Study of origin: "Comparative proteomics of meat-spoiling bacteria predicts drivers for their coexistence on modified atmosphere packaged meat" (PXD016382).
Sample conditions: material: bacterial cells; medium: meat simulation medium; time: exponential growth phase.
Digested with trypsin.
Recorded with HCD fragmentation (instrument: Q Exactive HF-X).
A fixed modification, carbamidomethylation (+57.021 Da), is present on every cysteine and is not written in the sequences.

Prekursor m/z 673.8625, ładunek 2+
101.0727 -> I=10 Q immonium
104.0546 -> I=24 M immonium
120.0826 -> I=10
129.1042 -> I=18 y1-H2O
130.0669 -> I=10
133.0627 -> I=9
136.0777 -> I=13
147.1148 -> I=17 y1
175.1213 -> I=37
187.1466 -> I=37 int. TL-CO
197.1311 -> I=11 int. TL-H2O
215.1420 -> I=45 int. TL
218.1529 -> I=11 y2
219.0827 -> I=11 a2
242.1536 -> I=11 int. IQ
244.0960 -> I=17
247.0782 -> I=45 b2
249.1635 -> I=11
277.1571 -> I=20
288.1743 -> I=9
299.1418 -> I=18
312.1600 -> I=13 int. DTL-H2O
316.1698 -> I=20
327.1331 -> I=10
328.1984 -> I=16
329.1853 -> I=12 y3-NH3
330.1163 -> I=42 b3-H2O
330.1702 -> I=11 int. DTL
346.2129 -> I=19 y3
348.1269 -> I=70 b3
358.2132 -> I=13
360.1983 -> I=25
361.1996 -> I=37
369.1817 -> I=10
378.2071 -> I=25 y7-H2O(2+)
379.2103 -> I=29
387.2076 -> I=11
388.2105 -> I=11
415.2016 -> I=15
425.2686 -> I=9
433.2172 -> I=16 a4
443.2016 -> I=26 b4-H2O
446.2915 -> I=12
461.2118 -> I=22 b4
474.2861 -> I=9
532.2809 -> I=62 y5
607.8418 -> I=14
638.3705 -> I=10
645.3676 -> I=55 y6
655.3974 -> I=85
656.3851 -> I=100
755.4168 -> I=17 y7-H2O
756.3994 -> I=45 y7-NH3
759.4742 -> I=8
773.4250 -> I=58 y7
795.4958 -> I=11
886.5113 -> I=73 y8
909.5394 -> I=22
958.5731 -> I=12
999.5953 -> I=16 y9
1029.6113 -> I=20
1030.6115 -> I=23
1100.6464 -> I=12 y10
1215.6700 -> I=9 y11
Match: MDTLIQLGEQAK
Reliability: 99%
PTMs: none
Theoretical neutral mass: 1345.6912 Da
Error: +14.3 ppm
Bonds covered: 10 of 11
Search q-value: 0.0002
Protein's organism: Carnobacterium maltaromaticum
Precursor neutral mass: 1345.710 Da